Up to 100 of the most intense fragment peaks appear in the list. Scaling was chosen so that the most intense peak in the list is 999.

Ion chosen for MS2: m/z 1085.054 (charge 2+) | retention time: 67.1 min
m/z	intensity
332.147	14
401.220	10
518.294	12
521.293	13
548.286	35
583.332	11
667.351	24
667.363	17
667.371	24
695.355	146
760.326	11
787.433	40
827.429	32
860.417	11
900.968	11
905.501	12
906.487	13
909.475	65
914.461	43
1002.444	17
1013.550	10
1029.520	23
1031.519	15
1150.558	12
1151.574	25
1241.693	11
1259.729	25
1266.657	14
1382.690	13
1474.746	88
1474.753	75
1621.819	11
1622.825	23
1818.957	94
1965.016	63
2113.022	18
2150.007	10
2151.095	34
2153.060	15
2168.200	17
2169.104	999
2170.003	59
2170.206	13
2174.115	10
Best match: FGFPVFPLNFTDPATGNISK
P(correct): 0.90
Modified residues: none
Theoretical neutral mass: 2168.0942 Da
Bonds covered: 8 of 19
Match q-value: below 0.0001
Organism: Chryseobacterium nematophagum
Precursor neutral mass: 2168.093 Da
Order not fixed by the main ion series: F1-G2, P4-V5, P7-L8, F10-D12, P13-T15, G16-K20
Assigned peaks: 518.294 -> y5, 787.433 -> y8, 1150.558 -> y11, 1474.753 -> y14, 1621.819 -> y15, 909.475 -> y17^2+, 1965.016 -> y18, 548.286 -> b5, 695.355 -> b6, 905.501 -> b8, 1382.690 -> b12, 900.968 -> y17-NH3^2+, 667.363 -> a6, 2169.104 -> precursor, 401.220 -> int. GFPV

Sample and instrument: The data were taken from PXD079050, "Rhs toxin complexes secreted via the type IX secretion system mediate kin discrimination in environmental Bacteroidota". The sample was taken from Chryseobacterium nematophagum. Peptides were generated by digestion with trypsin. The data come from timsTOF HT.